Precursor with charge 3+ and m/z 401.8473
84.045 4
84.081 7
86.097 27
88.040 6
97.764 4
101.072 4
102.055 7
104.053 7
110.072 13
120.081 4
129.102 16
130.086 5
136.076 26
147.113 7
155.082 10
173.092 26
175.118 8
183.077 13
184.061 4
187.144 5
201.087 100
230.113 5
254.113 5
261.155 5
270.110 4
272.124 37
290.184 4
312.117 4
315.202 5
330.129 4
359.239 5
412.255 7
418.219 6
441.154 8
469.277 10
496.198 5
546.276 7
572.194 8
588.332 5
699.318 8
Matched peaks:
| m/z | ion |
|---|---|
| 147.113 | y1+ |
| 315.202 | y3+ |
| 412.255 | y4+ |
| 469.277 | y5+ |
| 441.154 | b4+ |
| 572.194 | b5+ |
| 129.102 | y1-H2O+ |
| 130.086 | y1-NH3+ |
| 84.081 | imm K-NH3 |
| 88.040 | imm D |
| 104.053 | imm M |
| 110.072 | imm H |
| 136.076 | imm Y |
Best hit: HMDGMYGPPAK (0.99)
Mods: none
Monoisotopic mass: 1202.5212 Da
Precursor error: -1.0 ppm
Intensity explained: 28%
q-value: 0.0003
Taxon: Homo sapiens
Neutral mass: 1202.520 Da
Stretches of unproven order: H1-G4, P9-A10

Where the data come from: The origin of the sample is Homo sapiens. Conditions of this sample: material: primary CD4 T cells; extract: anti-PKCθ immunoprecipitation. The protease here was trypsin.